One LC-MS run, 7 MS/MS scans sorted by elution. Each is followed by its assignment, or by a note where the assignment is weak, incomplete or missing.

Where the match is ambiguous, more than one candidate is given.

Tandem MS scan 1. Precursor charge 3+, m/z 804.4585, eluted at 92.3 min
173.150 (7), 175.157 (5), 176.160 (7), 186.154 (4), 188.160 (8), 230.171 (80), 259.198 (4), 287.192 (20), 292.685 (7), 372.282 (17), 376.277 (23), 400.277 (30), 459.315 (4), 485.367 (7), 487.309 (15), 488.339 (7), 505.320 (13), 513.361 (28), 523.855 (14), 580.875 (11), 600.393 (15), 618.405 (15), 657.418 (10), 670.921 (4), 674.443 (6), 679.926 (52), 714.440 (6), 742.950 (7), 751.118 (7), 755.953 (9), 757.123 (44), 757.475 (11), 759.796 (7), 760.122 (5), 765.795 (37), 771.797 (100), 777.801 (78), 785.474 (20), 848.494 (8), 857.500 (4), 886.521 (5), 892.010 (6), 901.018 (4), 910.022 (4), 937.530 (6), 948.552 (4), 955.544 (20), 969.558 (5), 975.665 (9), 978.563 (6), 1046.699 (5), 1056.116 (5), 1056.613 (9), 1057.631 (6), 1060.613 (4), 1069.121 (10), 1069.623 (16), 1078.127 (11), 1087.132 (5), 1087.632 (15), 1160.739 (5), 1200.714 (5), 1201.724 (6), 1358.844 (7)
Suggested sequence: [TMT6plex]-GLLSGQTS[Phospho]PTNAK[TMT6plex]LEK[TMT6plex] (confidence 99%)
Labelled peaks:
173.150 7 ?
175.157 5 ?
176.160 7 ?
186.154 4 ?
188.160 8 ?
230.171 80 whole tag
259.198 4 a1
287.192 20 b1
292.685 7 ?
372.282 17 a2
376.277 23 y1
400.277 30 b2
459.315 4 ?
485.367 7 a3
487.309 15 y2-H2O
488.339 7 y4²⁺
505.320 13 y2
513.361 28 b3
523.855 14 y5²⁺
580.875 11 y6²⁺
600.393 15 b4
618.405 15 y3
657.418 10 b5
670.921 4 y8-H2O²⁺
674.443 6 ?
679.926 52 y8²⁺
714.440 6 y9-H3PO4²⁺
742.950 7 ?
751.118 7 ?
755.953 9 ?
757.123 44 ?
757.475 11 a6
759.796 7 ?
760.122 5 ?
765.795 37 ?
771.797 100 precursor-H3PO4³⁺
777.801 78 ?
785.474 20 b6
848.494 8 b13-H3PO4²⁺
857.500 4 y12-H3PO4²⁺
886.521 5 b7
892.010 6 ?
901.018 4 y13-H3PO4²⁺
910.022 4 ?
937.530 6 ?
948.552 4 ?
955.544 20 b8-H3PO4
969.558 5 b15-H3PO4²⁺
975.665 9 y4
978.563 6 ?
1046.699 5 y5
1056.116 5 ?
1056.613 9 ?
1057.631 6 ?
1060.613 4 ?
1069.121 10 ?
1069.623 16 ?
1078.127 11 ?
1087.132 5 ?
1087.632 15 ?
1160.739 5 y6
1200.714 5 ?
1201.724 6 ?
1358.844 7 y8

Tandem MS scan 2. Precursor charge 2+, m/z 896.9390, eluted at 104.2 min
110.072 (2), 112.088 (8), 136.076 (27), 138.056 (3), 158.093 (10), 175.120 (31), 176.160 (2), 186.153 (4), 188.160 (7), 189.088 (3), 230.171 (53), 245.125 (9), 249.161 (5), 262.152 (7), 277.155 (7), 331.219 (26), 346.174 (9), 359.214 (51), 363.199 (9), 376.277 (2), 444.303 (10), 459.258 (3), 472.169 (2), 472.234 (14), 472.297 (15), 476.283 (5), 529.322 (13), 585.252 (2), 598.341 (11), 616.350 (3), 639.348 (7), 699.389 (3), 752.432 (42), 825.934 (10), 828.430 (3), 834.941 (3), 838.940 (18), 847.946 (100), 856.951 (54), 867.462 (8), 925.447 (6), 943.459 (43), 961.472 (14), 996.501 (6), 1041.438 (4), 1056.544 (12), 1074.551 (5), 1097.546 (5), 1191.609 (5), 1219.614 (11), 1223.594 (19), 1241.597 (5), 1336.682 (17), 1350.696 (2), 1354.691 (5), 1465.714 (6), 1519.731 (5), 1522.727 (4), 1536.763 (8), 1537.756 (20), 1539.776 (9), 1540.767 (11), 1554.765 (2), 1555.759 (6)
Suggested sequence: [TMT6plex]-ELGS[Phospho]TEDIYITSR (confidence 60%); or [TMT6plex]-ELGST[Phospho]EDIYITSR (confidence 35%)
Same sequence; the site is what is uncertain.
Labelled peaks (best match):
110.072 2 ?
112.088 8 R-NH3 immonium
136.076 27 Y immonium
138.056 3 ?
158.093 10 y1-NH3
175.120 31 y1
176.160 2 ?
186.153 4 ?
188.160 7 ?
189.088 3 int(TS)
230.171 53 whole tag
245.125 9 y2-NH3
249.161 5 int(IY-CO)
262.152 7 y2
277.155 7 int(IY)
331.219 26 a1
346.174 9 y3-NH3
359.214 51 b1
363.199 9 y3
376.277 2 ?
444.303 10 a2
459.258 3 y4-NH3
472.169 2 ?
472.234 14 ?
472.297 15 b2
476.283 5 y4
529.322 13 b3
585.252 2 ?
598.341 11 b4-H3PO4
616.350 3 ?
639.348 7 y5
699.389 3 b5-H3PO4
752.432 42 y6
825.934 10 ?
828.430 3 b6-H3PO4
834.941 3 ?
838.940 18 ?
847.946 100 precursor-H3PO4²⁺
856.951 54 ?
867.462 8 y7
925.447 6 ?
943.459 43 b7-H3PO4
961.472 14 ?
996.501 6 y8
1041.438 4 b7
1056.544 12 b8-H3PO4
1074.551 5 ?
1097.546 5 y9
1191.609 5 ?
1219.614 11 b9-H3PO4
1223.594 19 y11-H3PO4
1241.597 5 ?
1336.682 17 y12-H3PO4
1350.696 2 ?
1354.691 5 ?
1465.714 6 ?
1519.731 5 ?
1522.727 4 ?
1536.763 8 ?
1537.756 20 ?
1539.776 9 ?
1540.767 11 ?
1554.765 2 ?
1555.759 6 ?

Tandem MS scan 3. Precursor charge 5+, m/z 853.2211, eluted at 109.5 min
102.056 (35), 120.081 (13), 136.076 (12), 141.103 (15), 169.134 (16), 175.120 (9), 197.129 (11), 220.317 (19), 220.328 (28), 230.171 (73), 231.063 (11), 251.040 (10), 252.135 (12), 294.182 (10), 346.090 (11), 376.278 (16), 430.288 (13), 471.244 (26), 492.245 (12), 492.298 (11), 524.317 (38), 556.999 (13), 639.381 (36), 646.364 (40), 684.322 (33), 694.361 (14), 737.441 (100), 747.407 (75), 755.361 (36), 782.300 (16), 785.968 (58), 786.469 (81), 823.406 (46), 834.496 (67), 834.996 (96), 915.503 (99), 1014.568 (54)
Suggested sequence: [TMT6plex]-TVSETPAVPPVSEDEDDDDDAT[Phospho]PPPVIAPRPEHTK[TMT6plex] (confidence 55%); or [TMT6plex]-TVSETPAVPPVS[Phospho]EDEDDDDDATPPPVIAPRPEHTK[TMT6plex] (confidence 35%)
Same sequence; the site is what is uncertain.
Labelled peaks (best match):
102.056 35 E immonium
120.081 13 ?
136.076 12 ?
141.103 15 ?
169.134 16 int(VP-CO)
175.120 9 ?
197.129 11 int(VP)
220.317 19 ?
220.328 28 ?
230.171 73 whole tag
231.063 11 int(DD)
251.040 10 ?
252.135 12 ?
294.182 10 int(VPP)
346.090 11 int(DDD)
376.278 16 y1
430.288 13 b2
471.244 26 ?
492.245 12 ?
492.298 11 ?
524.317 38 y12³⁺
556.999 13 ?
639.381 36 y9²⁺
646.364 40 b4
684.322 33 ?
694.361 14 ?
737.441 100 y11²⁺
747.407 75 b5
755.361 36 ?
782.300 16 ?
785.968 58 y12²⁺
786.469 81 y12²⁺ iso1
823.406 46 ?
834.496 67 y13²⁺
834.996 96 y13²⁺ iso1
915.503 99 b7
1014.568 54 b8

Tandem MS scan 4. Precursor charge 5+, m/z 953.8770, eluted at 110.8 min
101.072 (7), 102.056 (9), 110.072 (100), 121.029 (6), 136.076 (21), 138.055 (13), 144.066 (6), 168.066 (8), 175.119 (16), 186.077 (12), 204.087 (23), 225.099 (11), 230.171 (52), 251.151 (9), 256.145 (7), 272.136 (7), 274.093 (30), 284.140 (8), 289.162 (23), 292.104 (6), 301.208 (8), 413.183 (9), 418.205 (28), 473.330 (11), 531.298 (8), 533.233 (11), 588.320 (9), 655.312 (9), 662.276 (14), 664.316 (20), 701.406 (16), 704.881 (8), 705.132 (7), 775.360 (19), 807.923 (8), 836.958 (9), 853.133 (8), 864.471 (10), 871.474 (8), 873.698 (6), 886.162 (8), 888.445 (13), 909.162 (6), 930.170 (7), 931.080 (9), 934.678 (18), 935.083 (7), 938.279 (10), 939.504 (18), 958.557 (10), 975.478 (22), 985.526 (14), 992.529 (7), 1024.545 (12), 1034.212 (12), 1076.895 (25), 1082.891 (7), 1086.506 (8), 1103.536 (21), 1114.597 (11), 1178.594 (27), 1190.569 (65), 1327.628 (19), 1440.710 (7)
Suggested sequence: [TMT6plex]-ATEGLYQANHK[TMT6plex]S[Phospho]IDK[TMT6plex]TEVC[Carbamidomethyl]PWEIHSQSLLEDENR (confidence 60%); or [TMT6plex]-ATEGLYQANHK[TMT6plex]SIDK[TMT6plex]T[Phospho]EVC[Carbamidomethyl]PWEIHSQSLLEDENR (confidence 35%)
Same sequence; the site is what is uncertain.
Labelled peaks (best match):
101.072 7 Q immonium
102.056 9 E immonium
110.072 100 H immonium
121.029 6 ?
136.076 21 Y immonium
138.055 13 ?
144.066 6 ?
168.066 8 ?
175.119 16 y1
186.077 12 ?
204.087 23 ?
225.099 11 int(HS)
230.171 52 whole tag
251.151 9 int(IH)
256.145 7 int(PW-CO)
272.136 7 y2-NH3
274.093 30 ?
284.140 8 int(PW)
289.162 23 y2
292.104 6 ?
301.208 8 b1
413.183 9 int(PWE)
418.205 28 y3
473.330 11 ?
531.298 8 b3
533.233 11 y4
588.320 9 b4
655.312 9 y11-H2O²⁺
662.276 14 y5
664.316 20 y11²⁺
701.406 16 b5
704.881 8 ?
705.132 7 ?
775.360 19 y6
807.923 8 ?
836.958 9 ?
853.133 8 ?
864.471 10 b6
871.474 8 ?
873.698 6 ?
886.162 8 ?
888.445 13 y7
909.162 6 ?
930.170 7 ?
931.080 9 ?
934.678 18 ?
935.083 7 ?
938.279 10 ?
939.504 18 ?
958.557 10 ?
975.478 22 y8
985.526 14 ?
992.529 7 b7
1024.545 12 ?
1034.212 12 ?
1076.895 25 ?
1082.891 7 ?
1086.506 8 y9-NH3
1103.536 21 y9
1114.597 11 ?
1178.594 27 ?
1190.569 65 y10
1327.628 19 y11
1440.710 7 y12

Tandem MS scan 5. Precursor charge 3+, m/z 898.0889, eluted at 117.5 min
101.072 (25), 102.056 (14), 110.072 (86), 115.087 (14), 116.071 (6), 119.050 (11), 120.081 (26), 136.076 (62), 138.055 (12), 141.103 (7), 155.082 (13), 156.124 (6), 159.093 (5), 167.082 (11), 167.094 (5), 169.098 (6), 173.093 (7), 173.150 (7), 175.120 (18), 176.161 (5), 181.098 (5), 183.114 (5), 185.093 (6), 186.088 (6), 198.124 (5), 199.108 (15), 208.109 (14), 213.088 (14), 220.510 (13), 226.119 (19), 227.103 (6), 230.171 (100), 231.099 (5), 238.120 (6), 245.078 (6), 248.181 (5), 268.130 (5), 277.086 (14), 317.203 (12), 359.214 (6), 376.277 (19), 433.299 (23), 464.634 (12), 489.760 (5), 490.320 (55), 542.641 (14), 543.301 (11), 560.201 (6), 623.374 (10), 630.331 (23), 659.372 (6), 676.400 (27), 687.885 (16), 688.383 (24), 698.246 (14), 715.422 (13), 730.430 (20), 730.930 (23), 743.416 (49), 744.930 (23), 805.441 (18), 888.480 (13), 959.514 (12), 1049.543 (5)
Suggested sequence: [TMT6plex]-SPESLSS[Phospho]PAM[Oxidation]EDLAM[Oxidation]EWGGK[TMT6plex] (confidence 75%); or [TMT6plex]-SPESLS[Phospho]SPAM[Oxidation]EDLAM[Oxidation]EWGGK[TMT6plex] (confidence 10%)
Same sequence; the site is what is uncertain.
Labelled peaks (best match):
101.072 25 ?
102.056 14 E immonium
110.072 86 ?
115.087 14 ?
116.071 6 ?
119.050 11 ?
120.081 26 ?
136.076 62 ?
138.055 12 ?
141.103 7 ?
155.082 13 ?
156.124 6 ?
159.093 5 W immonium
167.082 11 ?
167.094 5 ?
169.098 6 ?
173.093 7 ?
173.150 7 ?
175.120 18 ?
176.161 5 ?
181.098 5 ?
183.114 5 ?
185.093 6 ?
186.088 6 ?
198.124 5 ?
199.108 15 ?
208.109 14 ?
213.088 14 ?
220.510 13 ?
226.119 19 ?
227.103 6 ?
230.171 100 whole tag
231.099 5 ?
238.120 6 ?
245.078 6 ?
248.181 5 ?
268.130 5 ?
277.086 14 ?
317.203 12 b1
359.214 6 ?
376.277 19 y1
433.299 23 y2
464.634 12 ?
489.760 5 ?
490.320 55 y3
542.641 14 ?
543.301 11 b3
560.201 6 int(PAM[Oxidation]ED)
623.374 10 ?
630.331 23 b4
659.372 6 y4-NH3
676.400 27 y4
687.885 16 ?
688.383 24 ?
698.246 14 ?
715.422 13 a5
730.430 20 ?
730.930 23 ?
743.416 49 b5
744.930 23 ?
805.441 18 y5
888.480 13 y6-CH4SO
959.514 12 y7-CH4SO
1049.543 5 ?

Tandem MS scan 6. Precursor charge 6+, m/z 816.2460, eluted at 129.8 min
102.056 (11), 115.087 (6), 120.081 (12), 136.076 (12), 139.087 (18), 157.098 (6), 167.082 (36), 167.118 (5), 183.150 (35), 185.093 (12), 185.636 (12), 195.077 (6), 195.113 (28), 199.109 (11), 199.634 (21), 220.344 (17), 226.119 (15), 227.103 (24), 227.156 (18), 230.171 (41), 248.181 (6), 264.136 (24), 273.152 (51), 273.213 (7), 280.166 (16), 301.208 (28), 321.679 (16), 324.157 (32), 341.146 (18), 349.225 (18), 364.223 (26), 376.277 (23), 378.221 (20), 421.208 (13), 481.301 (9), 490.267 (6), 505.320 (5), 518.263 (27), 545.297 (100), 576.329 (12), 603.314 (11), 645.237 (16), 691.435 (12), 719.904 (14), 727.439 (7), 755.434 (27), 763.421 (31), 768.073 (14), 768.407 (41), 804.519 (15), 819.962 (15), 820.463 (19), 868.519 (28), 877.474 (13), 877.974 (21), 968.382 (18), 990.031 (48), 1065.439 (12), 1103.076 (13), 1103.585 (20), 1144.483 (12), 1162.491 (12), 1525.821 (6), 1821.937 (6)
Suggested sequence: [TMT6plex]-APM[Oxidation]PLLPS[Phospho]PPPPEPESSEDPISPPEPQDLSSSIC[Carbamidomethyl]K[TMT6plex]EEK[TMT6plex] (confidence 60%); or [TMT6plex]-APM[Oxidation]PLLPSPPPPEPESSEDPIS[Phospho]PPEPQDLSSSIC[Carbamidomethyl]K[TMT6plex]EEK[TMT6plex] (confidence 15%); or [TMT6plex]-APM[Oxidation]PLLPSPPPPEPES[Phospho]SEDPISPPEPQDLSSSIC[Carbamidomethyl]K[TMT6plex]EEK[TMT6plex] (confidence 5%)
Same sequence; the site is what is uncertain.
Labelled peaks (best match):
102.056 11 E immonium
115.087 6 ?
120.081 12 ?
136.076 12 ?
139.087 18 ?
157.098 6 ?
167.082 36 ?
167.118 5 ?
183.150 35 ?
185.093 12 ?
185.636 12 ?
195.077 6 ?
195.113 28 ?
199.109 11 ?
199.634 21 ?
220.344 17 ?
226.119 15 ?
227.103 24 ?
227.156 18 ?
230.171 41 whole tag
248.181 6 ?
264.136 24 ?
273.152 51 ?
273.213 7 a1
280.166 16 ?
301.208 28 b1
321.679 16 ?
324.157 32 int(PPE)
341.146 18 int(PQD)
349.225 18 ?
364.223 26 ?
376.277 23 y1
378.221 20 ?
421.208 13 int(PPPE)
481.301 9 b3-CH4SO
490.267 6 ?
505.320 5 y2
518.263 27 int(PPPPE)
545.297 100 b3
576.329 12 y5²⁺
603.314 11 ?
645.237 16 int(PESSED)
691.435 12 b5-CH4SO
719.904 14 y8²⁺
727.439 7 a5
755.434 27 b5
763.421 31 y9²⁺
768.073 14 y16³⁺
768.407 41 ?
804.519 15 b6-CH4SO
819.962 15 y10²⁺
820.463 19 y10²⁺ iso1
868.519 28 b6
877.474 13 y11²⁺
877.974 21 y11²⁺ iso1
968.382 18 ?
990.031 48 y13²⁺
1065.439 12 ?
1103.076 13 y15²⁺
1103.585 20 y15²⁺ iso1
1144.483 12 ?
1162.491 12 ?
1525.821 6 y9
1821.937 6 ?

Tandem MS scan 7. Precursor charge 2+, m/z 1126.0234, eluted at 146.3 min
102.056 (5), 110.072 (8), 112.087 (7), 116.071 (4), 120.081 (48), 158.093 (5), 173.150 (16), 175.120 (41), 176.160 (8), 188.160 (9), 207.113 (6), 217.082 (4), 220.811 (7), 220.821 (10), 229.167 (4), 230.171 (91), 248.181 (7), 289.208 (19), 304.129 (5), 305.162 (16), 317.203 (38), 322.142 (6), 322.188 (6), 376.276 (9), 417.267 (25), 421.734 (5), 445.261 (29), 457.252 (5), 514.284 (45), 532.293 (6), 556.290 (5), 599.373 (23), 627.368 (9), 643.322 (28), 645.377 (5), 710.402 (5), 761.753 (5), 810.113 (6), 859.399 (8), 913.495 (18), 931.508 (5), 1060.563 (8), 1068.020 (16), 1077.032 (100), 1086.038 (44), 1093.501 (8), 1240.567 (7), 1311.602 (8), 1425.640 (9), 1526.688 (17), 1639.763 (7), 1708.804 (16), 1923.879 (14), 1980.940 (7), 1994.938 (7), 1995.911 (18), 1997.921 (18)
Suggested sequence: [TMT6plex]-SQSLT[Phospho]NAFSFSESSFFR (confidence 60%); or [TMT6plex]-SQS[Phospho]LTNAFSFSESSFFR (confidence 35%)
Same sequence; the site is what is uncertain.
Labelled peaks (best match):
102.056 5 E immonium
110.072 8 ?
112.087 7 R-NH3 immonium
116.071 4 ?
120.081 48 F immonium
158.093 5 y1-NH3
173.150 16 ?
175.120 41 y1
176.160 8 ?
188.160 9 ?
207.113 6 ?
217.082 4 int(SE)
220.811 7 ?
220.821 10 ?
229.167 4 ?
230.171 91 whole tag
248.181 7 ?
289.208 19 a1
304.129 5 int(SFS-H2O)
305.162 16 y2-NH3
317.203 38 b1
322.142 6 int(SFS)
322.188 6 y2
376.276 9 ?
417.267 25 a2
421.734 5 ?
445.261 29 b2
457.252 5 ?
514.284 45 b3-H2O
532.293 6 b3
556.290 5 y4
599.373 23 ?
627.368 9 b4-H2O
643.322 28 y5
645.377 5 b4
710.402 5 ?
761.753 5 ?
810.113 6 ?
859.399 8 y7
913.495 18 b7-H3PO4
931.508 5 ?
1060.563 8 b8-H3PO4
1068.020 16 ?
1077.032 100 precursor-H3PO4²⁺
1086.038 44 ?
1093.501 8 y9
1240.567 7 y10
1311.602 8 y11
1425.640 9 y12
1526.688 17 ?
1639.763 7 ?
1708.804 16 y15-H3PO4
1923.879 14 ?
1980.940 7 ?
1994.938 7 ?
1995.911 18 ?
1997.921 18 ?

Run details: Sample origin: Mus musculus. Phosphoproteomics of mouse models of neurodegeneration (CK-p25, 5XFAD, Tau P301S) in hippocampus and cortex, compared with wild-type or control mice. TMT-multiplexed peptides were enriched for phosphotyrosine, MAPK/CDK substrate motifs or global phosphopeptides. Urea lysis, trypsin digestion, TMT 6/10-plex labelling, pTyr IP plus IMAC, pSer/pThr motif IP, high-pH fractionation, Fe-NTA; nanoLC-MS/MS on Q Exactive Plus/HF-X Orbitrap, HCD. The sample: method: TMT labelled, phosphopeptide enrichment, LC-MS/MS. The digesting enzyme was trypsin. Note that fragmentation was by HCD.